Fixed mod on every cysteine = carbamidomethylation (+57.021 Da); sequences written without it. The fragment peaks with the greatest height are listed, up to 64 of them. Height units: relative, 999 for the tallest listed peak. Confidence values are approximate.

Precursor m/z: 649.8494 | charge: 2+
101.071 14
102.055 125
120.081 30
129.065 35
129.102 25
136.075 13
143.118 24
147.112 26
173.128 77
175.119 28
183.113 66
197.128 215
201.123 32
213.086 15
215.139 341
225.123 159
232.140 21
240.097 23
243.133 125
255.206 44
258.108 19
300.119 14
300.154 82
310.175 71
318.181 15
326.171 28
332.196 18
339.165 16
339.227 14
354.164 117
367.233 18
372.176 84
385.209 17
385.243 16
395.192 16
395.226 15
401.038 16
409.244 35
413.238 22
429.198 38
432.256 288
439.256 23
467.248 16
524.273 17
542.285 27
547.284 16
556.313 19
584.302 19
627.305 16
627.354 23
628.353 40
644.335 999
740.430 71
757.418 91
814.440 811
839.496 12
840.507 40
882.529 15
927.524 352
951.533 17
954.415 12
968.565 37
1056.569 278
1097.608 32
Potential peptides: {"EIEIGIPDSIGR": "99%"}
From protein: vesicle-fusing ATPase (G4M0P7)
Residues: 363-374
Taxon: Schistosoma mansoni
Neutral mass: 1297.684 Da
Fragment annotation:
102.055,a1
175.119,y1
213.086,internal PD
215.139,a2
225.123,b2-18
232.140,y2
243.133,b2
300.119,internal PDS
300.154,internal EIG
326.171,internal IPD
354.164,b3-18
372.176,b3
413.238,internal IEIG
432.256,y4
467.248,b4-18
524.273,b5-18
542.285,b5
547.284,y5
627.305,y6-17
644.335,y6
757.418,y7
814.440,y8
927.524,y9
1056.569,y10
Likely co-fragmented peptide: VTEQVLAFVYK (2+, m/z 648.86): y1 147.112, b2 201.123, y2 310.175, y3 409.244, y4 556.313, y6 740.430, y7 839.496

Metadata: Biological source: Schistosoma mansoni. Conditions of this sample: material: esophageal fragment of adult worm; time: adult, 45 days after mouse infection. For digestion, trypsin was used. What were the spectra measured on? Q Exactive HF.